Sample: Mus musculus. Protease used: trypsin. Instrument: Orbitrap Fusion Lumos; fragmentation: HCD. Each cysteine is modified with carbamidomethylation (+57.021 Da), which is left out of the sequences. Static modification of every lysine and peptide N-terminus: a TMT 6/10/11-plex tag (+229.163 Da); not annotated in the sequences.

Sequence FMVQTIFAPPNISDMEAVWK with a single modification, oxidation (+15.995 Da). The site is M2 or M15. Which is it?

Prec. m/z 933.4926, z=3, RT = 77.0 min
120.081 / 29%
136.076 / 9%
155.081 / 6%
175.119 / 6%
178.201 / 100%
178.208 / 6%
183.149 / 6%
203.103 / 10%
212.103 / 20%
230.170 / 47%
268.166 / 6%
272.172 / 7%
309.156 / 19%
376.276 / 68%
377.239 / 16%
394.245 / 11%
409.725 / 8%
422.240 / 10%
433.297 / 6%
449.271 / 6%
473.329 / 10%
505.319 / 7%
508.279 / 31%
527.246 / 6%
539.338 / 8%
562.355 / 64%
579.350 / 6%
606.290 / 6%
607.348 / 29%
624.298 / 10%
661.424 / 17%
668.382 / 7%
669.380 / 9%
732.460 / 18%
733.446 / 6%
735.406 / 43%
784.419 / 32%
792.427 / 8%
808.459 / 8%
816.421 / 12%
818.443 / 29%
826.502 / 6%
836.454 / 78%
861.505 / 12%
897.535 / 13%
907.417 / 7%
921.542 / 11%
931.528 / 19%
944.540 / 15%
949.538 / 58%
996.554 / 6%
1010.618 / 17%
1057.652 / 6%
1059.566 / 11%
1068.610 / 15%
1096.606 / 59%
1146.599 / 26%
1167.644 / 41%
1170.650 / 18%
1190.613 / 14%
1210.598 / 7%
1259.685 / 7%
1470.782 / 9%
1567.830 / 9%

M15 bears the modification, and the peptide is FMVQTIFAPPNISDM[Oxidation]EAVWK. What is seen for b5 at 836.454, b6 at 949.538 and b7 at 1096.606 fits M15 and does not fit M2.

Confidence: firm, 99%
Explained peaks:
- imm(F), 120.081
- PN internal, 212.103
- intact tag, 230.170
- PPN internal, 309.156
- y1, 376.276
- b1, 377.239
- PPNI internal, 422.240
- b2, 508.279
- PNISD internal, 527.246
- y2, 562.355
- a3, 579.350
- b3, 607.348
- PPNISD internal, 624.298
- y3, 661.424
- y4, 732.460
- b4, 735.406
- y12-CH4SO++, 784.419
- a5, 808.459
- y12++, 816.421
- b5-H2O, 818.443
- b5, 836.454
- y5, 861.505
- a6, 921.542
- b6-H2O, 931.528
- y6-CH4SO, 944.540
- b6, 949.538
- y7-CH4SO, 1059.566
- a7, 1068.610
- b7, 1096.606
- y8-CH4SO, 1146.599
- b8, 1167.644
- y8, 1210.598
- y9-CH4SO, 1259.685
- y11-CH4SO, 1470.782
- y12-CH4SO, 1567.830